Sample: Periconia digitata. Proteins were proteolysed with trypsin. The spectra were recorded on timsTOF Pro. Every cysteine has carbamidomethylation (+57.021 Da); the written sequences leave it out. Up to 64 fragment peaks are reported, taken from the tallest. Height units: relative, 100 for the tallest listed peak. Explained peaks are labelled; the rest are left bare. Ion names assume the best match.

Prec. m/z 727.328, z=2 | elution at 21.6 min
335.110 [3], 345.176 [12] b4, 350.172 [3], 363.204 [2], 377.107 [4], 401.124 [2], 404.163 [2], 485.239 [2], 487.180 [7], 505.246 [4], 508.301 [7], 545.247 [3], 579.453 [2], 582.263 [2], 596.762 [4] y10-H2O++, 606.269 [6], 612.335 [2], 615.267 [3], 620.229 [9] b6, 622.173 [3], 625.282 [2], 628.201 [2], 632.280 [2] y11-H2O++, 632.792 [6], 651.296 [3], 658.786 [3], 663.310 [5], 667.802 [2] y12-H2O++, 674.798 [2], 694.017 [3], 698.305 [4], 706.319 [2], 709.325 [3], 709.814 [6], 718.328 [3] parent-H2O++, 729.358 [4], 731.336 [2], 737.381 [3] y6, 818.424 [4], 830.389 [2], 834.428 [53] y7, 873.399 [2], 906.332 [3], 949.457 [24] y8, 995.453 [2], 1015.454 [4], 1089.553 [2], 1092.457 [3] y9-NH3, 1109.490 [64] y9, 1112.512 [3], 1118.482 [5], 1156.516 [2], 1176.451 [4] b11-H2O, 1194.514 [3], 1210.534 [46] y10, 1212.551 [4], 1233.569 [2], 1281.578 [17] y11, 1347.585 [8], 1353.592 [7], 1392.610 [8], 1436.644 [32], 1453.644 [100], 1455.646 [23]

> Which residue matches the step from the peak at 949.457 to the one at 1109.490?
Here the gap is 160.033, a match for cysteine (C) with carbamidomethylation with its residue mass of 160.031.

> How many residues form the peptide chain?
A total of 13 residues.

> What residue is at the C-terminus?
Lysine, i.e. K.

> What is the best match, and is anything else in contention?
* TAATCDPNDFTLK [0.99]

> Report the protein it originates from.
Chitin synthase (PDIGIT_LOCUS3280, A0A9W4U8R6), residues 194 to 206.

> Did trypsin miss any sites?
There are none.